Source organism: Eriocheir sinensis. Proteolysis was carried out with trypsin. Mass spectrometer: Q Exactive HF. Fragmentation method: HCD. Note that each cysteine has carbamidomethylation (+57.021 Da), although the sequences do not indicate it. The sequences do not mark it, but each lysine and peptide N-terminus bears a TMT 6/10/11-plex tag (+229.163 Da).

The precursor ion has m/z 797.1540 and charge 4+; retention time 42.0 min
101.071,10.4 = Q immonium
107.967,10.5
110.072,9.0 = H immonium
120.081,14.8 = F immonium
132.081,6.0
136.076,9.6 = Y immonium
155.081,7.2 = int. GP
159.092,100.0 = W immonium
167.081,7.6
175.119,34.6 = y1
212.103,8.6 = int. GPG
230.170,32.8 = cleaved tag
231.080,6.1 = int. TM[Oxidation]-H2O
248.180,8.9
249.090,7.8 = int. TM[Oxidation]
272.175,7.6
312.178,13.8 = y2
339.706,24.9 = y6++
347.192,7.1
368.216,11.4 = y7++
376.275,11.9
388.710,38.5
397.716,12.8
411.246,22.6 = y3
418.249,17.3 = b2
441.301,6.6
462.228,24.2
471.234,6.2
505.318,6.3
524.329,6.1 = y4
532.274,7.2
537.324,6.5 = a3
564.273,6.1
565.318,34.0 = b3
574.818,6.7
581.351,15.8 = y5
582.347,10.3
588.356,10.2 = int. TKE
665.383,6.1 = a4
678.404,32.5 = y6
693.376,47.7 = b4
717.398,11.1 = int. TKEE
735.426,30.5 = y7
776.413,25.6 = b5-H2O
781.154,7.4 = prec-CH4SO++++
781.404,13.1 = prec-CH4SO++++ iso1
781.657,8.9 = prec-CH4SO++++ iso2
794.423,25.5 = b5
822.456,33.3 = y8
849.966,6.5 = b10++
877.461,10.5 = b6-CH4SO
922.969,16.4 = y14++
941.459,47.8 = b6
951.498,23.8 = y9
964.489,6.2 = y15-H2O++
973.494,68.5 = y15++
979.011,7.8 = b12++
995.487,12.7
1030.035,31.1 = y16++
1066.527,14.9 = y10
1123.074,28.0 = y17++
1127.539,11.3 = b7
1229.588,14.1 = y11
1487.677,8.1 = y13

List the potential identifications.
STFQTM[Oxidation]WITKEEYDESGPGIVHR [0.99]

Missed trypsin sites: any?
1 altogether: after K10.